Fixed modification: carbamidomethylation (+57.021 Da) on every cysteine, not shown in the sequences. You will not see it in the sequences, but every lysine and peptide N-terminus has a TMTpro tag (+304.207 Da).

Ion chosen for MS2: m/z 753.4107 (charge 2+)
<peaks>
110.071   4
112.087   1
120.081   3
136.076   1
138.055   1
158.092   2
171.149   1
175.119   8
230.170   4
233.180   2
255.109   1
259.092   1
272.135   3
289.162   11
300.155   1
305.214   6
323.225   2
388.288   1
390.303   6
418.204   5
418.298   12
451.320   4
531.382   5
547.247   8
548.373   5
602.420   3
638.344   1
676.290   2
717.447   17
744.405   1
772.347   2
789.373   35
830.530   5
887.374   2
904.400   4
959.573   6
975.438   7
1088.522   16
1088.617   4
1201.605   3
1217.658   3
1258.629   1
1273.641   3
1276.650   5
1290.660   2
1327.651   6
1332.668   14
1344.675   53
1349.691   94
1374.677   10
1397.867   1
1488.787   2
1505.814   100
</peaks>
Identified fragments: 175.119 = y1; 289.162 = y2; 418.204 = y3; 547.247 = y4; 676.290 = y5; 789.373 = y6; 904.400 = y7; 975.438 = y8; 1088.522 = y9; 418.298 = b1; 531.382 = b2; 602.420 = b3; 717.447 = b4; 830.530 = b5; 959.573 = b6; 1088.617 = b7; 1217.658 = b8; 158.092 = y1-NH3; 272.135 = y2-NH3; 772.347 = y6-NH3; 887.374 = y7-NH3; 390.303 = a1; 744.405 = precursor-H2O++; 1505.814 = precursor; 300.155 = internal-LAD; 112.087 = imm R-NH3; 305.214 = intact tag
Top hit: ILADLEEENR, probability 99%
Mods: only the fixed ones
Chemical formula: C58[13C]7H109N15[15N]2O23
Calculated monoisotopic mass: 1504.8058 Da
Backbone bonds with an ion: 9 of 9
Residues whose order the peaks leave open: none

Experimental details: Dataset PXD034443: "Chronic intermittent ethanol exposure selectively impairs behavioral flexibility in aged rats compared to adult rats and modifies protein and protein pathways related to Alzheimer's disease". This one is from Rattus norvegicus. Sample conditions: material: hippocampus; time: young adult (8 weeks old at start); tmt mix: ethanol gavage and water gavage rats; fraction: 16. Digestion was done with trypsin. Instrument of acquisition: Q Exactive HF.